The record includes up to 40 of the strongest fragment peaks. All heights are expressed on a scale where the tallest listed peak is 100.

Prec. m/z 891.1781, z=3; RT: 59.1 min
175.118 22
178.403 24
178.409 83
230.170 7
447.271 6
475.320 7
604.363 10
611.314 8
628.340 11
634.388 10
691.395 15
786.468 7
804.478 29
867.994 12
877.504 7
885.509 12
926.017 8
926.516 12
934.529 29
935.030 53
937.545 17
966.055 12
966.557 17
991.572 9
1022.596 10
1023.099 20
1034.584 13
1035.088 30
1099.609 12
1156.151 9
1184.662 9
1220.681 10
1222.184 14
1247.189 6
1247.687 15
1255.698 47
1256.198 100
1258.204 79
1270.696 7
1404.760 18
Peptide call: [TMTpro]-GLESLPPLRPQQNPVLPVAGER
Posterior probability: 0.90
PTMs: a TMTpro tag on the N-terminus; Elemental formula: C113[13C]7H200N32[15N]2O34; Precursor mass error: -0.6 ppm; Matched intensity: 46%; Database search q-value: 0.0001; From protein: Methionine--tRNA ligase, cytoplasmic (MARS1, P56192); Protein's organism: Homo sapiens; Measured neutral mass: 2670.512 Da; Order taken from the database: G1-L2, P6-R9, P10-N13, P14-V15, P17-E21
Ion assignments: 175.118 (y1), 475.320 (b2), 604.363 (b3), 611.314 (y6-NH3), 628.340 (y6), 634.388 (b9++), 691.395 (b4), 786.468 (b5-H2O), 804.478 (b5), 867.994 (b13++), 885.509 (parent-NH3+++), 926.017 (y17-NH3++), 926.516 (y17-NH3++ M+1), 934.529 (y17++), 935.030 (y17++ M+1), 937.545 (y9), 966.055 (b15++), 966.557 (b15++ M+1), 1022.596 (b16++), 1023.099 (b16++ M+1), 1034.584 (y19++), 1035.088 (y19++ M+1), 1404.760 (y13)

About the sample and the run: Species of origin: Homo sapiens. Cleavage enzyme: trypsin. Spectra were acquired by HCD fragmentation; the instrument was Orbitrap Fusion Lumos.